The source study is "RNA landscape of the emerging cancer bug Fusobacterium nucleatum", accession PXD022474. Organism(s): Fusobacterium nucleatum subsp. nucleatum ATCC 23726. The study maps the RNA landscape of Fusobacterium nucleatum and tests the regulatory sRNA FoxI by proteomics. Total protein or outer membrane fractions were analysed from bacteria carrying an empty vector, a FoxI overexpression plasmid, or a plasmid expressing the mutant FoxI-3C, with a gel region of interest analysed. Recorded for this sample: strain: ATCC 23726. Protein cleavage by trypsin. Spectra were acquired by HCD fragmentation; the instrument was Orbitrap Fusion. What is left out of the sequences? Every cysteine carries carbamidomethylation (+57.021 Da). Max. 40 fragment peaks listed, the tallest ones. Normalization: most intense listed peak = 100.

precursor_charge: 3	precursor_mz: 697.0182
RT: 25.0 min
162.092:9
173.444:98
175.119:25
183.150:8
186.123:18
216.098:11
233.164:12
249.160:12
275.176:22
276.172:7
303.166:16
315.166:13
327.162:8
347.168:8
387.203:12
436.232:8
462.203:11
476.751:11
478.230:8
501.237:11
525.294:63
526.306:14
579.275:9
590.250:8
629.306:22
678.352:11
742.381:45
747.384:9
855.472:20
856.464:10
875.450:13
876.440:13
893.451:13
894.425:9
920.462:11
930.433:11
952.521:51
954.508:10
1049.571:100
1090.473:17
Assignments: 1049.571 = y(9); 525.294 = y(9)^2; 952.521 = y(8); 742.381 = y(6); 175.119 = y(1); 629.306 = y(5); 855.472 = y(7); 186.123 = b(2); 315.166 = b(3); 893.451 = b(8); 387.203 = y(3); 462.203 = internal VSQM(+15.99); 501.237 = y(4); 216.098 = internal SQ; 678.352 = b(6); 747.384 = y(13)-NH3^2; 579.275 = b(5); 478.230 = b(4)
Hits: {"GKEYTVSQM(+15.99)PPLLQNPDR": "99%"}
Mods: oxidation on M9
Explained intensity: 57%
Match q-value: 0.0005
Source protein: Oligoendopeptidase, M3 family (HMPREF0397_0887, D5RCF2)